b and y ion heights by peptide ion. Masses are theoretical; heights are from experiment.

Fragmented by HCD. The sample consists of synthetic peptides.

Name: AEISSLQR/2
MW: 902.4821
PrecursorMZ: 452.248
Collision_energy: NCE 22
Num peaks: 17
175.12 5 y1
201.09 100 b2
252.15 1 y4^2
295.67 2 y5^2
303.18 7 y2
314.17 17 b3
352.21 37 y6^2
401.20 6 b4
416.26 8 y3
416.73 3 y7^2
488.24 1 b5
503.29 24 y4
590.33 84 y5
601.32 1 b6
703.41 70 y6
729.38 1 b7
832.45 1 y7

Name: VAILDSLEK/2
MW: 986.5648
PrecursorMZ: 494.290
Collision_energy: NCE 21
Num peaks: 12
147.11 8 y1
171.11 64 b2
284.20 24 b3
397.28 6 b4
409.24 47 y7^2
444.76 5 y8^2
512.31 2 b5
591.30 35 y5
704.38 69 y6
817.47 100 y7
841.47 4 b8
888.50 32 y8

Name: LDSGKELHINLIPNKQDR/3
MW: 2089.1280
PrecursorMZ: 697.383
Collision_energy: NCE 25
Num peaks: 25
175.12 19 y1
229.12 7 b2
379.20 22 y6^2
440.73 10 b8^2
497.27 6 b9^2
549.31 5 y9^2
554.29 29 b10^2
605.85 4 y10^2
610.84 54 b11^2
660.34 5 y5
667.38 26 b12^2
674.38 8 y11^2
730.92 8 y12^2
757.40 100 y6
795.44 7 y13^2
859.49 12 y14^2
870.48 9 y7
880.45 9 b8
888.00 8 y15^2
931.52 15 y16^2
958.52 7 b17^2
983.56 4 y8
989.03 6 y17^2
1097.61 12 y9
1333.75 6 b12

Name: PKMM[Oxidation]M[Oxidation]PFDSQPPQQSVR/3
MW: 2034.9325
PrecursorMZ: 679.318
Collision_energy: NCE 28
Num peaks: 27
175.12 3 y1
226.15 2 b2
274.19 1 y2
326.14 1 b5^2
357.70 7 y6^2
361.22 3 y3
406.22 100 y7^2
448.20 3 b7^2
489.28 3 y4
504.23 2 b4
505.71 12 b8^2
549.23 6 b9^2
613.26 16 b10^2
617.34 3 y5
651.27 11 b5
661.78 3 b11^2
693.34 4 y12^2
714.39 28 y6
748.32 1 b6
811.44 97 y7
838.37 1 b14^2
895.39 2 b7
939.50 3 y8
1010.41 3 b8
1026.53 4 y9
1141.56 3 y10
1225.51 10 b10

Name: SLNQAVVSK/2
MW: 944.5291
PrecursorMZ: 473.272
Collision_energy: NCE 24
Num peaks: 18
147.11 4 y1
201.12 42 b2
234.14 16 y2
315.17 5 b3
316.19 1 y6^2
333.21 16 y3
373.21 28 y7^2
429.76 8 y8^2
432.28 10 y4
443.22 4 b4
503.32 23 y5
514.26 4 b5
613.33 4 b6
631.38 18 y6
712.40 2 b7
745.42 100 y7
799.43 1 b8
858.50 1 y8

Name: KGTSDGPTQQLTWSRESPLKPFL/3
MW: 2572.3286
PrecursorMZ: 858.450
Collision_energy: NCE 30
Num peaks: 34
132.10 1 y1
186.12 4 b2
279.17 27 y2
287.17 3 b3
372.68 1 b8^2
374.20 3 b4
376.22 100 y3
436.71 1 b9^2
489.23 30 b5
500.74 3 b10^2
504.32 9 y4
546.25 4 b6
557.28 2 b11^2
607.80 2 b12^2
714.45 2 y6
730.90 2 y12^2
744.35 4 b8
744.36 4 b14^2
801.49 1 y7
822.41 3 b15^2
851.47 1 y14^2
872.41 5 b9
886.93 4 b16^2
930.45 16 b17^2
978.97 3 b18^2
1000.47 5 b10
1014.55 2 y17^2
1035.52 31 b19^2
1043.06 6 y18^2
1099.56 87 b20^2
1100.57 25 y19^2
1113.55 2 b11
1214.60 2 b12
1223.12 2 y22^2

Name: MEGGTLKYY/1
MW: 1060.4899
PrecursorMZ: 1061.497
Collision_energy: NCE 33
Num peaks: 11
261.09 43 b2
318.11 14 b3
345.14 35 y2
375.13 13 b4
473.24 86 y3
476.18 54 b5
586.32 16 y4
589.27 34 b6
717.36 30 b7
801.41 10 y7
880.42 100 b8

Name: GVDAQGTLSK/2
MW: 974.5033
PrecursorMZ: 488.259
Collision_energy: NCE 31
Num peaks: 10
147.11 5 y1
157.10 50 b2
234.14 5 y2
272.12 41 b3
317.18 4 y6^2
343.16 7 b4
505.30 30 y5
633.36 18 y6
704.39 30 y7
819.42 100 y8